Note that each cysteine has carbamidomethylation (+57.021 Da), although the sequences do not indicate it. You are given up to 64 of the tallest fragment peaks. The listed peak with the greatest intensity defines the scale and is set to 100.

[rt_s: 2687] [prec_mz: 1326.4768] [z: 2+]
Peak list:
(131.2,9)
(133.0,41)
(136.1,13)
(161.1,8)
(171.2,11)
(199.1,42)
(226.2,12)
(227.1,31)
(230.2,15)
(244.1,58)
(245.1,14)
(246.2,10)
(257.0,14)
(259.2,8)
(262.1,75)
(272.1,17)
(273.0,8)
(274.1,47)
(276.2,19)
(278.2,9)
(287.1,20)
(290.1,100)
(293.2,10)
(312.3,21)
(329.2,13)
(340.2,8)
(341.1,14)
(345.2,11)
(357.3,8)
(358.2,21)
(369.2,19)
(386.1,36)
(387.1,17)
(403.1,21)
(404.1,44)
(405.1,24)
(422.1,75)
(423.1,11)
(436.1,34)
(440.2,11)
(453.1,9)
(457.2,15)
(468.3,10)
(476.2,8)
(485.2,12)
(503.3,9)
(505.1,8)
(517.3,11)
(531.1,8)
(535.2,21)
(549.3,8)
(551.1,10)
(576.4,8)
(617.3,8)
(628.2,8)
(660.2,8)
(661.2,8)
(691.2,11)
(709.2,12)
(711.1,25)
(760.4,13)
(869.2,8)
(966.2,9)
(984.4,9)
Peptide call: VNDGVCDCCDGTDEYNSGVICEN [90%]
Elemental formula: C101H154N30O46S4
Calculated mass: 2650.9516 Da
Share of listed intensity explained: 39%
Bonds covered: 8 of 22
Source protein: Glucosidase 2 subunit beta (PRKCSH, P14314)
Organism: Homo sapiens
Peptide ends: one end was not made by the enzyme
Order not shown by the fragments: V1-D3, C6-S17, G18-V19
Fragment ions: 133.0 = y_1, 262.1 = y_2, 422.1 = y_3, 535.2 = y_4, 691.2 = y_6, 329.2 = b_3, 386.1 = b_4, 485.2 = b_5, 244.1 = y_2-18, 404.1 = y_3-18, 369.2 = b_4-17, 628.2 = b_6-17, 358.2 = a_4, 457.2 = a_5, 760.4 = b_7 or y_7-18, 136.1 = imm(Y), 423.1 = y_3+i

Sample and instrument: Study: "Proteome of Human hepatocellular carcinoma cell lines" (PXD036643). Sample origin: Homo sapiens. Sample details: run type: fraction series; strain: HCCLM3; material: cultured cells; health: hepatocellular carcinoma; medium: DMEM with 10% fetal bovine serum; extract: whole-cell lysate tryptic peptides, high-pH reversed-phase fractionated; fraction: 1. The digesting enzyme was trypsin. Data were collected with HCD fragmentation on Q Exactive HF. Fragment m/z values are accurate only to about 0.5.